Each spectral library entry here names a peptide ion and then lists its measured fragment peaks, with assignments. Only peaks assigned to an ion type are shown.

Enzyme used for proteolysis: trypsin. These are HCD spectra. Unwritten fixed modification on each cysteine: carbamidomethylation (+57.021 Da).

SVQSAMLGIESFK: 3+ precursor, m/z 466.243
<pre>
mz[101.07] = 27 imm(Q)
mz[102.06] = 17 imm(E)
mz[104.05] = 66 imm(M)
mz[120.08] = 99 imm(F)
mz[129.10] = 39 y1-H2O
mz[130.09] = 27 y1-NH3
mz[131.08] = 7 int(SA-CO)
mz[143.12] = 60 int(LG-CO)
mz[147.11] = 51 y1
mz[159.08] = 6 int(SA)
mz[159.11] = 100 a2
mz[171.11] = 33 int(LG)
mz[187.11] = 30 b2
mz[198.09] = 23 int(QS-H2O)
mz[199.07] = 14 int(ES-H2O)
mz[215.14] = 6 int(IE-CO)
mz[216.10] = 12 int(QS)
mz[217.08] = 8 int(ES)
mz[228.13] = 7 int(VQ)
mz[243.13] = 7 int(IE)
mz[269.12] = 18 int(QSA-H2O)
mz[287.14] = 14 int(QSA)
mz[294.18] = 34 y2
mz[315.17] = 17 b3
mz[381.21] = 41 y3
mz[384.19] = 18 b4-H2O
mz[402.20] = 11 b4
mz[455.23] = 34 b5-H2O
mz[473.23] = 15 b5
mz[492.25] = 18 y4-H2O
mz[510.26] = 46 y4
mz[586.26] = 9 b6-H2O
mz[596.81] = 9 y11-H2O++
mz[604.27] = 7 b6
mz[623.34] = 15 y5
mz[680.36] = 90 y6
mz[793.44] = 17 y7
</pre>
Match probability: 99%

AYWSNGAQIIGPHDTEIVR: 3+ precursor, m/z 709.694
<pre>
mz[159.09] = 100 imm(W)
mz[175.12] = 12 y1
mz[207.11] = 40 a2
mz[235.11] = 11 b2
mz[243.11] = 6 int(NGA)
mz[257.12] = 10 int(GAQ)
mz[259.10] = 7 int(SNG)
mz[268.17] = 5 int(IGP)
mz[330.14] = 6 int(SNGA)
mz[350.15] = 6 int(YW)
mz[370.21] = 5 int(GAQI)
mz[371.17] = 7 int(NGAQ)
mz[387.27] = 5 y3
mz[435.23] = 7 y7++
mz[483.75] = 7 y8++
mz[484.25] = 7 y8++ isotope
mz[508.22] = 5 b4
mz[512.26] = 18 y9++
mz[568.81] = 13 y10++
mz[617.36] = 21 y5
mz[625.35] = 9 y11++
mz[680.87] = 7 y12-NH3++
mz[689.38] = 7 y12++
mz[724.90] = 6 y13++
mz[732.39] = 12 y6
mz[753.41] = 10 y14++
mz[810.43] = 8 y15++
mz[810.93] = 9 y15++ isotope
mz[845.44] = 5 y16-NH3++
mz[853.95] = 16 y16++
mz[869.45] = 6 y7
mz[946.99] = 6 y17++
mz[966.50] = 30 y8
mz[1023.52] = 89 y9
mz[1136.61] = 50 y10
mz[1249.69] = 16 y11
mz[1377.75] = 7 y12
</pre>
Match probability: 99%

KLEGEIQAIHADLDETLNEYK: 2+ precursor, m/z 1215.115
<pre>
mz[187.07] = 13 int(EG)
mz[200.10] = 17 int(QA)
mz[242.15] = 23 int(IQ)
mz[244.09] = 18 int(NE)
mz[310.18] = 57 y2
mz[429.20] = 31 int(LEGE)
mz[553.26] = 64 y4
mz[557.29] = 42 b5
mz[670.38] = 34 b6
mz[767.40] = 35 y6
mz[869.47] = 42 b8
mz[878.43] = 23 y7-H2O
mz[882.45] = 27 b16++
mz[896.43] = 54 y7
mz[982.56] = 77 b9
mz[996.02] = 38 b18++
mz[1060.52] = 29 b19++
mz[1119.61] = 34 b10
mz[1206.61] = 66 p-NH3++
mz[1239.57] = 31 y10
mz[1310.61] = 54 y11
mz[1447.69] = 100 y12
mz[1533.78] = 43 b14
</pre>
Match probability: 99%

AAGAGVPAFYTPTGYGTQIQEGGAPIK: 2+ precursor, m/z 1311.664
<pre>
mz[254.15] = 16 int(GVP)
mz[257.12] = 9 int(AGAG)
mz[316.17] = 27 int(PAF)
mz[325.19] = 22 int(AGVP)
mz[328.16] = 33 b5
mz[357.25] = 13 y3
mz[399.24] = 48 a6
mz[409.22] = 16 b6-H2O
mz[427.23] = 19 b6
mz[479.23] = 19 int(PAFY)
mz[542.33] = 19 y6
mz[580.28] = 13 int(PAFYT)
mz[595.33] = 9 b8
mz[671.37] = 9 y7
mz[799.43] = 21 y8
mz[859.44] = 8 y17++
mz[912.52] = 14 y9
mz[1198.65] = 19 y12
mz[1418.74] = 15 y14
mz[1419.74] = 18 y14 isotope
mz[1616.83] = 100 y16
mz[1880.94] = 24 y18
mz[1881.95] = 31 y18 isotope
mz[2196.11] = 52 y21
</pre>
Match probability: 99%

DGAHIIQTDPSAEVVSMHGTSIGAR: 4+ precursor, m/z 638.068
<pre>
mz[175.12] = 31 y1
mz[183.11] = 11 int(SI-H2O)
mz[185.09] = 20 int(PS)
mz[201.09] = 15 int(AE)
mz[201.12] = 30 int(SI)
mz[217.08] = 17 int(TD)
mz[238.12] = 16 int(PSA-H2O)
mz[256.13] = 13 int(PSA)
mz[288.12] = 18 int(SAE)
mz[300.16] = 10 int(AEV)
mz[303.18] = 12 y3
mz[353.16] = 20 a4
mz[368.19] = 13 b7++
mz[381.15] = 83 b4
mz[385.17] = 37 int(PSAE)
mz[387.19] = 12 int(SAEV)
mz[399.72] = 29 y8++
mz[409.71] = 12 b8-H2O++
mz[466.24] = 32 a5
mz[484.24] = 22 int(PSAEV)
mz[494.24] = 100 b5
mz[503.30] = 11 y5
mz[508.75] = 20 y10++
mz[533.60] = 34 y16+++
mz[558.29] = 26 y11++
mz[579.33] = 13 a6
mz[604.35] = 15 y6
mz[607.32] = 75 b6
mz[661.36] = 88 y7
mz[672.34] = 19 y13++
mz[707.86] = 34 y14++
mz[735.38] = 38 b7
mz[751.38] = 42 y15++
mz[798.42] = 70 y8
mz[799.90] = 50 y16++
mz[836.43] = 14 b8
mz[929.46] = 26 y9
mz[934.44] = 11 b9-NH3
mz[951.45] = 51 b9
mz[1016.50] = 88 y10
mz[1115.57] = 50 y11
mz[1214.63] = 16 y12
</pre>
Match probability: 99%

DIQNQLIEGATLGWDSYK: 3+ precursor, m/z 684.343
<pre>
mz[147.11] = 29 y1
mz[159.09] = 17 imm(W)
mz[201.12] = 69 a2
mz[229.12] = 18 b2
mz[356.19] = 17 int(IQN)
mz[357.18] = 15 b3
mz[371.17] = 12 int(QNQ)
mz[397.21] = 24 y3
mz[512.24] = 25 y4
mz[582.25] = 13 b5-NH3
mz[599.28] = 25 b5
mz[695.34] = 11 b6-NH3
mz[698.32] = 23 y5
mz[712.36] = 33 b6
mz[755.34] = 100 y6
mz[825.44] = 11 b7
mz[868.42] = 27 y7
mz[969.47] = 19 y8
mz[1097.53] = 18 y10
mz[1098.53] = 19 y10 isotope
mz[1226.57] = 15 y11
</pre>
Match probability: 99%